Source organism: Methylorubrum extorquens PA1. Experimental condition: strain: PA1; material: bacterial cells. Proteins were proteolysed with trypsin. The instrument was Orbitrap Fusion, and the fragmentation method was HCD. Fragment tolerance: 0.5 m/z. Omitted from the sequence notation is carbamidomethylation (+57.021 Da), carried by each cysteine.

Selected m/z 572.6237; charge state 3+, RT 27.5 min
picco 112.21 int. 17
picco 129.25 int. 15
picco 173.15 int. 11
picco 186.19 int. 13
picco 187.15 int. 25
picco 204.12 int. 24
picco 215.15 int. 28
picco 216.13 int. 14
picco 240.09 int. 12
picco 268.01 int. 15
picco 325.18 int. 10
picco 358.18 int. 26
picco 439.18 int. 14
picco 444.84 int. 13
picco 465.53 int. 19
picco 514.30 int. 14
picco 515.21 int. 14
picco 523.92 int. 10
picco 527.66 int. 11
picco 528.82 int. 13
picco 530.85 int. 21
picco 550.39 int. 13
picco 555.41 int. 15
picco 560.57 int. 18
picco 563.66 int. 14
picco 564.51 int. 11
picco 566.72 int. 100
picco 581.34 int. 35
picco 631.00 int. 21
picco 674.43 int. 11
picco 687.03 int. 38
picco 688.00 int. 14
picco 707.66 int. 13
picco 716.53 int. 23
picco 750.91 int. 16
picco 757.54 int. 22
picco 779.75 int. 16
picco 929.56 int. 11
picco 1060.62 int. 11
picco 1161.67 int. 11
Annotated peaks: b2 or y2-18 (186.19); y2-17 (187.15); y2 (204.12); b4-17 (325.18); b5-17 (439.18); y8^2 (444.84); y5-18 (514.30); y5-17 (515.21); y10^2 (530.85); b6 (555.41); precursor-18^3 (566.72); y11^2 (581.34); y12^2 (631.00); y14^2 (716.53); y10 (1060.62); y11 (1161.67)
Sequence: QGVGNVTGN[Deamidated]DKLQAEGK 95%
Elemental formula: C70H118N22O28
Error: +0.4 ppm
Intensity explained: 48%
Bond coverage: 6 of 16
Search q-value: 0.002
Protein match: CsbD family protein (BK022_12065, A0A1S1P5K7)
Location: 21-37